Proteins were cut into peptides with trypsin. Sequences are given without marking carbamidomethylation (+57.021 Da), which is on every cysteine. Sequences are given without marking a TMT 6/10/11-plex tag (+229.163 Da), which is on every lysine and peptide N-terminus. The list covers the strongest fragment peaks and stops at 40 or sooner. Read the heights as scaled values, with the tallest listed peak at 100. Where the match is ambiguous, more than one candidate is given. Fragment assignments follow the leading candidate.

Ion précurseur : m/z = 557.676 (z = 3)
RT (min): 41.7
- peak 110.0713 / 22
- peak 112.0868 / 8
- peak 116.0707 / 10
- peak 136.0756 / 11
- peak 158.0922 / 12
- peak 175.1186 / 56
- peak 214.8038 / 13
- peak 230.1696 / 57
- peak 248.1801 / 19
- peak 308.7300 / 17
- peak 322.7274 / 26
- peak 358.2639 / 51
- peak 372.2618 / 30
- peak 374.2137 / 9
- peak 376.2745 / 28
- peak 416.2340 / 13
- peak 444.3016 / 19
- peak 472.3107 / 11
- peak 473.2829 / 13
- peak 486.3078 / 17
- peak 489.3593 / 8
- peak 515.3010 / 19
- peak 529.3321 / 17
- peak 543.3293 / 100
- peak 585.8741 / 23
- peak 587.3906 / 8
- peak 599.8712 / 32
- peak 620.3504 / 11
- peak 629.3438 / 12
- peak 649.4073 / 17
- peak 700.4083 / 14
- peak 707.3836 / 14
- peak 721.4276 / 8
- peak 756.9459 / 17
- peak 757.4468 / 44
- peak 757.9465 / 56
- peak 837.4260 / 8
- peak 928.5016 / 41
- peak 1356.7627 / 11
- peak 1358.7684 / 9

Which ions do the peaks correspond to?
112.0868 immonium R-NH3; 158.0922 y1-NH3; 175.1186 y1; 230.1696 tag ion; 322.7274 b2++; 372.2618 b3++; 374.2137 y3; 473.2829 y4; 486.3078 b5++; 543.3293 b6++; 599.8712 b7++; 649.4073 b8++; 700.4083 y6; 928.5016 y8

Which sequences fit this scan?
GKVPMNIVAQR [almost certain]

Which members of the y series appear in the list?
y1, y3, y4, y6 and y8.

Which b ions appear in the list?
b2, b3, b5, b6, b7 and b8.

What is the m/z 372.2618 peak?
That peak, m/z 372.2618, is b3++: the first 3 residues (GKV), charge 2+.

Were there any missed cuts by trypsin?
Uncut after K2; total 1.